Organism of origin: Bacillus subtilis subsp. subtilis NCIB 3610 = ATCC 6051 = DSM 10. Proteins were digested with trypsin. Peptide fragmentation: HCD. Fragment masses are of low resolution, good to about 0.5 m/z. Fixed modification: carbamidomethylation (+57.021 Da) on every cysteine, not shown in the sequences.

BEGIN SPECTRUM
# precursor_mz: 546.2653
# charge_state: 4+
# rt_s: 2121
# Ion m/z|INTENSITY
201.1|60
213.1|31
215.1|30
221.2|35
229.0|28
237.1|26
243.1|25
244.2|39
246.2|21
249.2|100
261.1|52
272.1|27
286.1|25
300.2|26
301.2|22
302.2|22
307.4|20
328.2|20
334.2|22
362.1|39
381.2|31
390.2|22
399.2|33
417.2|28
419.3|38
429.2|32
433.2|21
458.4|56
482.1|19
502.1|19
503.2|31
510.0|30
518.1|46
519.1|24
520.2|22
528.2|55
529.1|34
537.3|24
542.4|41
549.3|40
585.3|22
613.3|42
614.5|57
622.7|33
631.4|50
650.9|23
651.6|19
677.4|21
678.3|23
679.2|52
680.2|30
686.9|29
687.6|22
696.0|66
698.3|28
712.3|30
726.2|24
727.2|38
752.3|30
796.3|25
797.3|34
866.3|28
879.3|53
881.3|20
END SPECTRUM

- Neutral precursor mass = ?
  It comes to 2181.032 Da, via (m/z − 1.00728) × 4.

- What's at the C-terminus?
  The residue is lysine (K).

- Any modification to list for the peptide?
  Yes, it is modified: cyclisation to pyroglutamate on the N-terminus.

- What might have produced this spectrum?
  [-17.0265]-QHIGEMIEENHHLQLENK [99%]

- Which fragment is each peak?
  221.2 -> a2, 249.2 -> b2, 261.1 -> y2, 334.2 -> a3, 362.1 -> b3, 390.2 -> y3, 419.3 -> b4, 502.1 -> y12 3+, 503.2 -> y4, 510.0 -> y8 2+, 518.1 -> b13 3+, 631.4 -> y5 or y10 2+, 651.6 -> b11 2+, 679.2 -> b6, 680.2 -> b6 M+1, 696.0 -> y11 2+, 752.3 -> y12 2+, 881.3 -> y7

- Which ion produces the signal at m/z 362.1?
  You are looking at b3 at m/z 362.1, which corresponds to the first 3 residues (QHI), charge 1+.

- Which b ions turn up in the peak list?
  b2, b3, b4, b6, b11 and b13.